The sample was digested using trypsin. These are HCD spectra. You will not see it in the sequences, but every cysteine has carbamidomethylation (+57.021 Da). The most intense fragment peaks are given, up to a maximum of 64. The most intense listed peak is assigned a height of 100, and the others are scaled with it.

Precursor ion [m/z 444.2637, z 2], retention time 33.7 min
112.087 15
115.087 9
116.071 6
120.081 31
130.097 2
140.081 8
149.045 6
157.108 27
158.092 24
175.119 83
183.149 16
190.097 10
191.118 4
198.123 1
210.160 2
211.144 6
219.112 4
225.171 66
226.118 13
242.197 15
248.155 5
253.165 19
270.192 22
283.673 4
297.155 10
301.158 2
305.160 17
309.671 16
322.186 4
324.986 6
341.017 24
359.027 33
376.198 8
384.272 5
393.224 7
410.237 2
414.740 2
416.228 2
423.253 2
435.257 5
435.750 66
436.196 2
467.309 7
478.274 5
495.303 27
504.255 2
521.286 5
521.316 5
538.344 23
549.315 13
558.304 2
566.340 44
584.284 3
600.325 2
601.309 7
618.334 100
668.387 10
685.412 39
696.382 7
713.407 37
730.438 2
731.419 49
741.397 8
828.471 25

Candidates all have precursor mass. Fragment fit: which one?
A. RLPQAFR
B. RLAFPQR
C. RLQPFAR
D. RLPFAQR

A
Matched fragment ions of the b and y series: 13 for A, 6 for B, 9 for C and 7 for D.

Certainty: 99%
Peak assignments: 112.087 = immonium R-NH3, 120.081 = immonium F, 157.108 = y1-H2O, 158.092 = y1-NH3, 175.119 = y1, 183.149 = internal LP-CO, 191.118 = internal AF-CO, 198.123 = internal PQ-CO, 211.144 = internal LP, 219.112 = internal AF, 226.118 = internal PQ, 242.197 = a2, 248.155 = b4^2, 253.165 = b2-NH3, 270.192 = b2, 283.673 = b5^2, 297.155 = internal PQA, 301.158 = y5-NH3^2, 305.160 = y2-NH3, 309.671 = y5^2, 322.186 = y2, 376.198 = y3-NH3, 393.224 = y3, 410.237 = internal LPQA, 435.257 = parent-H2O^2, 435.750 = parent-NH3^2, 467.309 = a4, 478.274 = b4-NH3, 495.303 = b4, 504.255 = y4-NH3, 521.286 = y4, 538.344 = a5, 549.315 = b5-NH3, 566.340 = b5, 601.309 = y5-NH3, 618.334 = y5, 685.412 = a6, 696.382 = b6-NH3, 713.407 = b6, 731.419 = y6